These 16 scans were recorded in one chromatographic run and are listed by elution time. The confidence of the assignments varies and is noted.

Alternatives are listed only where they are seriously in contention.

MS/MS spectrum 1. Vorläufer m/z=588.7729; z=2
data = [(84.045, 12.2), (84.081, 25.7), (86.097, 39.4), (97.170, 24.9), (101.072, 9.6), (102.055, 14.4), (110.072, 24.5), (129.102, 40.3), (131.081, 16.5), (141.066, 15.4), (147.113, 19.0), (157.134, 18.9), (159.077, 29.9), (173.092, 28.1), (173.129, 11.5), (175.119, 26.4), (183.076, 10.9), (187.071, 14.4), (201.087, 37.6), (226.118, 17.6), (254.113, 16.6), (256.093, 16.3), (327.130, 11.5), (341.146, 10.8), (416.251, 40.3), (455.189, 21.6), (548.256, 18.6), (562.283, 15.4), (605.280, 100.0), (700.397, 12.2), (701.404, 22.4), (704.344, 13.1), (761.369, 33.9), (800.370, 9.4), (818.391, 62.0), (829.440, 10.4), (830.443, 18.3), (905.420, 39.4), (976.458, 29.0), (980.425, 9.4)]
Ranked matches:
1) EAASGGVGGNW[+15.9949]R - more likely than not
Fragment ions:
605.28,y5
818.39,y8
905.42,y9
201.09,b2
761.37,y7
159.08,int(AS)
976.46,y10
173.09,a2
175.12,y1
455.19,b6-H2O
548.26,y4
254.11,b3-H2O
131.08,int(AS-CO)
141.07,int(AS-H2O)
102.06,a1
704.34,y6
84.05,E-H2O immonium
183.08,b2-H2O
341.15,b4-H2O

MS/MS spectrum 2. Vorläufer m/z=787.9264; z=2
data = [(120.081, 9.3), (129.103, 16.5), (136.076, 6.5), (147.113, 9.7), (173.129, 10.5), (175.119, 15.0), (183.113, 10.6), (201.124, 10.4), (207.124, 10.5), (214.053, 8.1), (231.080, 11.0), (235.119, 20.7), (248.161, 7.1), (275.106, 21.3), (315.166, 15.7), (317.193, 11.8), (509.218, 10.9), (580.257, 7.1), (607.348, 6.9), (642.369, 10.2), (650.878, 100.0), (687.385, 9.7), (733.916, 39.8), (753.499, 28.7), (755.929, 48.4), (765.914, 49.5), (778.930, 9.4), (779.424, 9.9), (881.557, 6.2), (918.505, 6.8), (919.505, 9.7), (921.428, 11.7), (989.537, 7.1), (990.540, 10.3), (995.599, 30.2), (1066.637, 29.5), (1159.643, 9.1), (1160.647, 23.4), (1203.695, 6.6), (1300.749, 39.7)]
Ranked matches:
1) [+42.0106]-TMPHANQPILIAAR - more likely than not
Fragment ions:
650.88,y12^2
1300.75,y12
995.60,y9
1066.64,y10
753.50,y7
275.11,b2
235.12,int(PH)
175.12,y1
317.19,y3
509.22,b4
207.12,int(PH-CO)
642.37,y12-NH3^2
778.93,p-H2O^2
580.26,b5
1203.70,y11
881.56,y8

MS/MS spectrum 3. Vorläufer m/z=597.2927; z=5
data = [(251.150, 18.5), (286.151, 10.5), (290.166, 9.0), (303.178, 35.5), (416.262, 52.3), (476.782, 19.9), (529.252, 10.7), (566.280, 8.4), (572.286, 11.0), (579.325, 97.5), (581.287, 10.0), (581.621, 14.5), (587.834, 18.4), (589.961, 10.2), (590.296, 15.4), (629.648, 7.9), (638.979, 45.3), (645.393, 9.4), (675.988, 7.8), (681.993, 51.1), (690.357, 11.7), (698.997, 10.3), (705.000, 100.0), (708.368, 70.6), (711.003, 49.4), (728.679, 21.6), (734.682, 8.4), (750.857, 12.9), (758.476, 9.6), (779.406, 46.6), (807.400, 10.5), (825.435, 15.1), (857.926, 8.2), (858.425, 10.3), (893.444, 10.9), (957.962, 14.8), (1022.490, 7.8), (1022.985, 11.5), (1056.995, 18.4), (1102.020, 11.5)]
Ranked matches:
1) LHVGRFDQHSGEHLTAEESAAEYLQR picked at isotope +2 - almost certain
Fragment ions:
579.33,y4
708.37,y5
416.26,y3
681.99,b18^3
711.00,b19^3
779.41,y6
638.98,b17^3
303.18,y2
251.15,b2
1057.00,b19-H2O^2
825.44,b7
957.96,b17^2
750.86,b13^2
690.36,y5-H2O
1022.99,b18^2 M+1
572.29,b15^3
893.44,b16^2
286.15,y2-NH3
807.40,b14^2
858.43,b15^2 M+1
290.17,y4^2
734.68,b20^3
857.93,b15^2
1022.49,b18^2

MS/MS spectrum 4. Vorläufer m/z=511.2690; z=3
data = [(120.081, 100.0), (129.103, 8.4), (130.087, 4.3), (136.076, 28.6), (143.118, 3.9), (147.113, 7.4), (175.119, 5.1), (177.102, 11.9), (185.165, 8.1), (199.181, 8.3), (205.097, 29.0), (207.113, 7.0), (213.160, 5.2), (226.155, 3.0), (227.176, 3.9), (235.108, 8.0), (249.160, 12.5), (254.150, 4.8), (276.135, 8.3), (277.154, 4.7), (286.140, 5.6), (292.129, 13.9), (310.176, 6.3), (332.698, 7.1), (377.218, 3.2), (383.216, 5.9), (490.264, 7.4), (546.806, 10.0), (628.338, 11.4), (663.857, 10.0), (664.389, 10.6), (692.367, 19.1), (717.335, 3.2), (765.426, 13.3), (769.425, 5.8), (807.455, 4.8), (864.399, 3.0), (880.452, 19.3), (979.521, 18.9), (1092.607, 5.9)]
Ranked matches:
1) FGAYIVDGLREYK picked at isotope +1 - almost certain
Fragment ions:
120.08,F immonium
205.10,b2
136.08,Y immonium
880.45,y7
692.37,y12^2
979.52,y8
292.13,int(GAY)
765.43,y6
249.16,int(YI-CO)
177.10,a2
628.34,y10^2
663.86,y11^2
129.10,y1-H2O
276.14,b3
185.17,int(IV-CO)
235.11,int(AY)
490.26,y8^2
147.11,y1
207.11,int(AY-CO)
310.18,y2
383.22,y6^2
1092.61,y9
286.14,int(DGL)
213.16,int(IV)
277.15,int(YI)
130.09,y1-NH3

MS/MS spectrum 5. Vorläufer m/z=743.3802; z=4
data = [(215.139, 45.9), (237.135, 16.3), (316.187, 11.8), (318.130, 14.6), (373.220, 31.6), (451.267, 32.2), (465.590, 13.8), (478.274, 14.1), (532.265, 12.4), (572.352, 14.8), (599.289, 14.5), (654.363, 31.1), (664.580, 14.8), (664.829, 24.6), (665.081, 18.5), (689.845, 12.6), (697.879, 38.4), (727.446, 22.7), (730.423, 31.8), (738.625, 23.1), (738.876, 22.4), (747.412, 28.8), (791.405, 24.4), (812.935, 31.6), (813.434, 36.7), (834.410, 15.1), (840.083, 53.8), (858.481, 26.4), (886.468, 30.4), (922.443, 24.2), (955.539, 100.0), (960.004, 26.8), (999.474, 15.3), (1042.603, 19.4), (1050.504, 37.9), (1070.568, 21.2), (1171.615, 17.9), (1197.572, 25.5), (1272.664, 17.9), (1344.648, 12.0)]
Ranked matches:
1) TIVHPNEMQFFMVSHQAIQGTAKPTR picked at isotope +2 - almost certain
Fragment ions:
840.08,y22^3
215.14,b2
697.88,y13^2
1050.50,b9
813.43,y15^2 M+1
451.27,b4
730.42,y7
373.22,y3
812.94,y15^2
654.36,y12^2
886.47,y16^2
747.41,y14^2
960.00,y17^2
858.48,y8
1197.57,b10
664.83,y23^4 M+1
791.41,b7
922.44,b8
738.63,p-NH3^4
738.88,p-NH3^4 M+1
1042.60,y10
665.08,y23^4 M+2
237.14,int(VH)
999.47,b17^2
572.35,y5
664.58,y23^4
599.29,b10^2
465.59,y13^3
1344.65,b11

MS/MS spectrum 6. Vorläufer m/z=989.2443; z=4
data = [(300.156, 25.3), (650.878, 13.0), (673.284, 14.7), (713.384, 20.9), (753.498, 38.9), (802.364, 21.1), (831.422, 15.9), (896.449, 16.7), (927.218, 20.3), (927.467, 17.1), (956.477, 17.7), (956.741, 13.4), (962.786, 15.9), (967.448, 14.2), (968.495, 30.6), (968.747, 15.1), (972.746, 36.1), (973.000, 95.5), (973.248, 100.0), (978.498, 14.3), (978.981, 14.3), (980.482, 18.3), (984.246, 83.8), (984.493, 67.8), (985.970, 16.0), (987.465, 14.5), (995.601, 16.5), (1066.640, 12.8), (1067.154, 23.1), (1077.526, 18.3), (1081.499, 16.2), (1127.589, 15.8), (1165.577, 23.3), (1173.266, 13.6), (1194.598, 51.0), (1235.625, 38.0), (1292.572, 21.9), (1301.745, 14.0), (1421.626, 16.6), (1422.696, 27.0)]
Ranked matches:
1) EGLAPVRPPPPETDDEDEGVFRTM[+15.9949]PHANQPILIAAR picked at isotope +2 - about even
Fragment ions:
973.25,p-CH4SO^4 M+2
973.00,p-CH4SO^4 M+1
984.25,p-H2O^4
984.49,p-NH3^4
1194.60,y32^3
753.50,y7
972.75,p-CH4SO^4
300.16,b3
1067.15,b29^3
995.60,y9
962.79,b26^3
650.88,y12^2
1066.64,y10

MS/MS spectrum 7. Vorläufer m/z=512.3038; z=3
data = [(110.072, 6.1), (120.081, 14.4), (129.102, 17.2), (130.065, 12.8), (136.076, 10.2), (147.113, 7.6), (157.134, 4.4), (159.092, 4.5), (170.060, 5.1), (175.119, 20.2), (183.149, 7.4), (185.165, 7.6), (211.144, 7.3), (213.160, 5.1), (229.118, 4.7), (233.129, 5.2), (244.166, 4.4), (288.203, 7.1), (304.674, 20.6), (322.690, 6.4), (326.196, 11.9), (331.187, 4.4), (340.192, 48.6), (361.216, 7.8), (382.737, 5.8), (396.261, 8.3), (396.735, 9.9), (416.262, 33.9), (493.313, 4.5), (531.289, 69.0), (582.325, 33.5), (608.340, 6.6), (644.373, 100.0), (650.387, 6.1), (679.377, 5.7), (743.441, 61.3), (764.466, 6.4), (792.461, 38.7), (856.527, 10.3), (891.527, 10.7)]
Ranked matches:
1) [+26.0157]-AGKIDAPLVLDQLR - more likely than not
Fragment ions:
644.37,y5
531.29,y4
743.44,y6
340.19,b7^2
792.46,b8
416.26,y3
582.33,b6
175.12,y1
891.53,b9
856.53,y7
396.74,b8^2
396.26,b4
185.17,int(LV-CO)
183.15,int(PL-CO)
211.14,int(PL)
288.20,y2
322.69,y5^2
764.47,a8
679.38,b7
213.16,int(LV)
229.12,int(ID)
331.19,b7-H2O^2

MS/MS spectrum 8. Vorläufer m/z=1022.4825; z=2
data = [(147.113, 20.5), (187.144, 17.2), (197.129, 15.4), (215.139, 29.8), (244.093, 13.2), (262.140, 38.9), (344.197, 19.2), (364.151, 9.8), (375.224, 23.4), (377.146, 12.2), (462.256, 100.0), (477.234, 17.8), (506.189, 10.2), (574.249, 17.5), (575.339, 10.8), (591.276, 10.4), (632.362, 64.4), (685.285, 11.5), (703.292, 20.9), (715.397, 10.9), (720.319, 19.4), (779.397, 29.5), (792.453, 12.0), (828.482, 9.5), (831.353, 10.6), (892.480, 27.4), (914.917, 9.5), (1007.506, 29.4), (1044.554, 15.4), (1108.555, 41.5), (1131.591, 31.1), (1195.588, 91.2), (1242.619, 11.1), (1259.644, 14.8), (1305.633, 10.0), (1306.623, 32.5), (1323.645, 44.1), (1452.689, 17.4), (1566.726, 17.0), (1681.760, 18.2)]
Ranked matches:
1) LTFDNEQSTDLM[+15.9949]GLSLDK picked at isotope +1 - almost certain
Fragment ions:
462.26,y4
1195.59,y11
632.36,y6
1323.65,y12
1108.56,y10
262.14,y2
1306.62,y12-NH3
1131.59,y11-CH4SO
215.14,b2
779.40,y7
1007.51,y9
892.48,y8
375.22,y3
703.29,b6-NH3
147.11,y1
720.32,b6
344.20,b3-H2O
1681.76,y15
477.23,b4
574.25,b5-NH3
1452.69,y13
187.14,a2
1566.73,y14
197.13,b2-H2O
1044.55,y10-CH4SO
1259.64,y12-CH4SO
244.09,int(NE)
377.15,int(FDN)
715.40,y7-CH4SO
575.34,y5
831.35,b7-NH3
591.28,b5
506.19,int(FDNE)
1305.63,y12-H2O
364.15,int(TFD)
828.48,y8-CH4SO
914.92,y16^2

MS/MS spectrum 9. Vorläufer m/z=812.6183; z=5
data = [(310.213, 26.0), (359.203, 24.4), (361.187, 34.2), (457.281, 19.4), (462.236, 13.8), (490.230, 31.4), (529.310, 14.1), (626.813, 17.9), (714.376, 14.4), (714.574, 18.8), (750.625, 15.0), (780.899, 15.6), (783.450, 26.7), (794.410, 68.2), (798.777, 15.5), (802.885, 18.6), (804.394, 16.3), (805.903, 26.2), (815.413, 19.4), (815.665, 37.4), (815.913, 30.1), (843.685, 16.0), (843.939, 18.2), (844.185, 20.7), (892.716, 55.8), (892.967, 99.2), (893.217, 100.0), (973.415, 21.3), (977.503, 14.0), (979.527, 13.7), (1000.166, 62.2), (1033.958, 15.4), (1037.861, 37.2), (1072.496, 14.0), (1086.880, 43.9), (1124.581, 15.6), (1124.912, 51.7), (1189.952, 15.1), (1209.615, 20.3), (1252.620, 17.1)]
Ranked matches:
1) VFNEPVIFLGADVTHPPAGDNKKPSIAAVVGSM[+15.9949]DAHPSR picked at isotope +2 - highly likely
Fragment ions:
1000.17,y30^3
1124.91,y33^3 M+1
1086.88,y32^3
1037.86,y31^3
361.19,b3
490.23,b4
805.90,y16^2
310.21,int(PVI)
359.20,y3
973.42,y9
1209.62,y24^2
457.28,int(PVIF)
1124.58,y33^3
1189.95,y35^3
462.24,a4

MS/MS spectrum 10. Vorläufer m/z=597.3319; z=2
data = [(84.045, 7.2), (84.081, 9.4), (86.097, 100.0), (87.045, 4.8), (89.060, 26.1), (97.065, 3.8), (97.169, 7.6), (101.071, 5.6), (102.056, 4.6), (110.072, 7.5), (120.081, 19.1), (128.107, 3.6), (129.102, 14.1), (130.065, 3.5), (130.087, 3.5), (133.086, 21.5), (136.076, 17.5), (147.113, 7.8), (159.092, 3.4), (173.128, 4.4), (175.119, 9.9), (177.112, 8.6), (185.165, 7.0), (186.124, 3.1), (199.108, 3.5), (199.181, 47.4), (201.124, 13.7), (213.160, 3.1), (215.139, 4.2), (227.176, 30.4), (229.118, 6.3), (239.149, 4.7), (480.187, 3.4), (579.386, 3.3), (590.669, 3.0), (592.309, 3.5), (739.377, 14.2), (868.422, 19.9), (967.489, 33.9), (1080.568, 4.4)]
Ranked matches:
1) LLVEFNW[+31.9898]LK - highly likely
Fragment ions:
86.10,L/I immonium
199.18,a2
967.49,y7
227.18,b2
868.42,y6
120.08,F immonium
739.38,y5
129.10,y1-H2O
201.12,int(VE-CO)
84.08,K-NH3 immonium
147.11,y1
84.05,E-H2O immonium
185.17,int(LV-CO)
229.12,int(VE)
102.06,E immonium
1080.57,y8
592.31,y4
130.09,y1-NH3
480.19,int(FNW[+31.9898])
159.09,W immonium
213.16,int(LV)

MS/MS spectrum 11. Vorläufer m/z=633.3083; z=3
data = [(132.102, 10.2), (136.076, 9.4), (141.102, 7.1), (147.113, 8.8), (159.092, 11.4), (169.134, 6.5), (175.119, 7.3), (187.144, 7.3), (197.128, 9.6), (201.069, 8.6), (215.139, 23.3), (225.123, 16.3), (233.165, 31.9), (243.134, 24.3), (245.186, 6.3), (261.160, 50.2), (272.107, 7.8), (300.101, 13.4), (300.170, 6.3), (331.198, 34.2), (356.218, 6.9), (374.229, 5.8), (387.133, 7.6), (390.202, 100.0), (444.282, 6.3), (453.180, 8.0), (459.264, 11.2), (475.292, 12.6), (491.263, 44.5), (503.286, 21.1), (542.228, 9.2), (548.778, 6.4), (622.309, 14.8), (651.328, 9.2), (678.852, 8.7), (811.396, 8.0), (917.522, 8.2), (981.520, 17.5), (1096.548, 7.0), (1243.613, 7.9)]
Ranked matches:
1) [+42.0106]-LSC[+125.0477]AIFDPM[+15.9949]GHVLPSK - highly likely
Fragment ions:
491.26,y9^2
331.20,y3
243.13,b2
215.14,a2
981.52,y9
225.12,b2-H2O
622.31,y11^2
459.26,y9-CH4SO^2
651.33,int(PM[+15.9949]GHVL)
542.23,b4
147.11,y1
678.85,y12^2
917.52,y9-CH4SO
453.18,b3-H2O
1243.61,y11
387.13,int(SC[+125.0477]A)
1096.55,y10
548.78,y10^2
444.28,y4

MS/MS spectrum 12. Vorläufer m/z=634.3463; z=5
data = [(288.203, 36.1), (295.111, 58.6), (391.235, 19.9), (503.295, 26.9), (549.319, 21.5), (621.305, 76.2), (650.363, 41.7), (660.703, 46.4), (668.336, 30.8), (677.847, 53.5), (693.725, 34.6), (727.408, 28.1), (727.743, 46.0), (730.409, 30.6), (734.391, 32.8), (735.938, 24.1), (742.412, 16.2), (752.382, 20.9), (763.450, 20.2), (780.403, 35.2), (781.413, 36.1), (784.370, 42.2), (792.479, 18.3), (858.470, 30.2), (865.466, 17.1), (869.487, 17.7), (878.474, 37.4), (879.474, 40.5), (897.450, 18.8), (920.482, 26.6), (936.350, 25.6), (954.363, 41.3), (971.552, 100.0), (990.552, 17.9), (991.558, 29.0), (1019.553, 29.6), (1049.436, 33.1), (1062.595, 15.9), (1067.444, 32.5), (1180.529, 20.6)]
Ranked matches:
1) VLKGDTAGNETVLEGHTGPILALDLFAERK picked at isotope +3 - highly likely
Fragment ions:
660.70,y18^3
727.74,y20^3 M+1
650.36,y5
879.47,y7 M+1
878.47,y7
693.73,y19^3
991.56,y8
727.41,y20^3
503.30,y4
763.45,y6
990.55,y18^2
869.49,y16^2
742.41,b8
1062.60,y9

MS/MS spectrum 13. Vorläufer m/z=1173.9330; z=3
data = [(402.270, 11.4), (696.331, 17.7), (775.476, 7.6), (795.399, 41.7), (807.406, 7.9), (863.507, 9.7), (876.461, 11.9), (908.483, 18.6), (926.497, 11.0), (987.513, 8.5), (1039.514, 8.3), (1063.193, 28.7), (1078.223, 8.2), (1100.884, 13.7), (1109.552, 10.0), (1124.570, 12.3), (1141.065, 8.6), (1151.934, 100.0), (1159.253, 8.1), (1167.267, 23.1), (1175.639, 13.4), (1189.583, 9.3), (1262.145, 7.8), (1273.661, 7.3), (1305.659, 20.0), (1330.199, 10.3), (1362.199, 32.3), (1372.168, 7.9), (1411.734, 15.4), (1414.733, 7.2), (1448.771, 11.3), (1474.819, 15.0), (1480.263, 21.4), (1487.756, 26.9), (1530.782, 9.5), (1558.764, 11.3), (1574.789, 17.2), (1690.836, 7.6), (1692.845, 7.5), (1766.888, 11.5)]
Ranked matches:
1) VGEATTHVLSTIAEEEVPENRDLHDM[+15.9949]LLALAK picked at isotope +2 - highly likely
Fragment ions:
1151.93,p-CH4SO^3
795.40,b8
1362.20,y24^2
1167.27,p-H2O^3
1480.26,y26^2
1305.66,y23^2
908.48,b9
696.33,b7
1411.73,y25^2
876.46,y15^2
1766.89,b17
402.27,y4
1558.76,b28^2
1330.20,y24-CH4SO^2
1530.78,y27^2
1189.58,b22^2
1078.22,y29^3
1372.17,b25^2
1262.15,y22^2
775.48,y7
1273.66,y23-CH4SO^2

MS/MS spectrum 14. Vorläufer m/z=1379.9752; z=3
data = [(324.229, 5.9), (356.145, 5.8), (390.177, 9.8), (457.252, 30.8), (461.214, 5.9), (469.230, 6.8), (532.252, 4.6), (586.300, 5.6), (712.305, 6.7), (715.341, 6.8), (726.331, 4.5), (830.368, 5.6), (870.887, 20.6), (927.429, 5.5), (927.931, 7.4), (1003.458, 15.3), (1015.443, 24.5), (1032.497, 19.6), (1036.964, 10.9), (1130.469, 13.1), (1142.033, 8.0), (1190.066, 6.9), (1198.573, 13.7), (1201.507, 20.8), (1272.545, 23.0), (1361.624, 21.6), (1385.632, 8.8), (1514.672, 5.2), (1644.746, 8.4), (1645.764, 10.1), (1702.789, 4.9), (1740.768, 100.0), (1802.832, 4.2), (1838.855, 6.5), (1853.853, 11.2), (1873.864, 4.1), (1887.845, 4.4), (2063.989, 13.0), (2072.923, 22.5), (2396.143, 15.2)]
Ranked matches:
1) NFQAAAEDRPGGFPWGGEGQPLLPEEIAADGQDEEPANR picked at isotope +2 - almost certain
Fragment ions:
1740.77,y16
457.25,y4
1015.44,y9
1272.55,y12
2072.92,b20
1361.62,b13
1201.51,y11
870.89,y16^2
1032.50,y19^2
1003.46,b9
2396.14,b23
1198.57,b23^2
1130.47,y10
2063.99,y19
1853.85,y17
1036.96,b20^2
390.18,b3
1385.63,y13
1644.75,b15
1142.03,b22^2
927.93,y17^2 M+1
1190.07,b23-NH3^2
715.34,y6
469.23,int(LPEE)
324.23,int(PLL)
461.21,b4
356.15,int(PEE)
830.37,y7
586.30,y5
927.43,y17^2
1514.67,y14
1702.79,y32^2
532.25,b5
1887.85,b18
1802.83,y34^2
1873.86,y36^2

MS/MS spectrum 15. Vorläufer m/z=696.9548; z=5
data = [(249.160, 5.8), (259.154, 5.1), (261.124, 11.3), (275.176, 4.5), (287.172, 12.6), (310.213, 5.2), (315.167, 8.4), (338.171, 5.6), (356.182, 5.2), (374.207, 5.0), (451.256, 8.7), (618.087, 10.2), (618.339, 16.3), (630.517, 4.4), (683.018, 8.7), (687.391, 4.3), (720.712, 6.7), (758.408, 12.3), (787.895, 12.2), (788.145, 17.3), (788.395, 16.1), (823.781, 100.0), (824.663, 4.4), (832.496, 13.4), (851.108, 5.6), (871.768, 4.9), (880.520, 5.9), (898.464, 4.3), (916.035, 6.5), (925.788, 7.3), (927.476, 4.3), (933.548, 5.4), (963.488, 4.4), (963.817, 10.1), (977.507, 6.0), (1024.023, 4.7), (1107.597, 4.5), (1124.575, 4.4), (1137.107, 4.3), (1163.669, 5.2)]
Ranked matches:
1) IAFPYLYNNM[+15.9949]PHFVHLSWYHTPNVVYIK picked at isotope +1 - about even
2) IAFPYLYNNMPHFVHLSW[+15.9949]YHTPNVVYIK picked at isotope +1 - less likely
Fragment ions for the first candidate:
832.50,y7
963.82,y23^3 M+1
925.79,y22^3
933.55,y8
630.52,y25^5
963.49,y23^3
687.39,b6-H2O

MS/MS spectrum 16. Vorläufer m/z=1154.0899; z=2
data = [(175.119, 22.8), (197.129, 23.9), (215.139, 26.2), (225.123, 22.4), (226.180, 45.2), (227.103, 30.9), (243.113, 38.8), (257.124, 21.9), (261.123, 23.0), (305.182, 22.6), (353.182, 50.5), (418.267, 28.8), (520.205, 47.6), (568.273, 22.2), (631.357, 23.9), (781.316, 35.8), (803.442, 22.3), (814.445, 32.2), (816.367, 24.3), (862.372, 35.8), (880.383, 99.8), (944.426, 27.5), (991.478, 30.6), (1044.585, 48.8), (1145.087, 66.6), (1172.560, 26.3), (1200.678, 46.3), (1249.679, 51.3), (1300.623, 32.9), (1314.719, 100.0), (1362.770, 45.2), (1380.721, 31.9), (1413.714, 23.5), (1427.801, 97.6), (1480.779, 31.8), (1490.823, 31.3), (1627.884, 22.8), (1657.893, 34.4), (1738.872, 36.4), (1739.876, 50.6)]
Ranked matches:
1) [+42.0106]-FASGDFNVINGVLQTAHSLFK - less likely
Fragment ions:
1314.72,y12
880.38,b8
1427.80,y13
1145.09,p-H2O^2
1044.59,y9
520.21,b5
1200.68,y11
243.11,b2-H2O
781.32,b7
862.37,b8-H2O
631.36,y5
261.12,b2
803.44,y7

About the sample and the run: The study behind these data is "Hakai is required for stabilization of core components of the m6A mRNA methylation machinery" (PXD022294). The sample originates from Drosophila melanogaster. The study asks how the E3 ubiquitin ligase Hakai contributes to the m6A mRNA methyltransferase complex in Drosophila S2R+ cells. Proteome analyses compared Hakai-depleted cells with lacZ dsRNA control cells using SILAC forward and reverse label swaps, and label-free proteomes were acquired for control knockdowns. For digestion, trypsin was used. The peptide ions were fragmented by HCD; the mass spectrometer was Q Exactive Plus.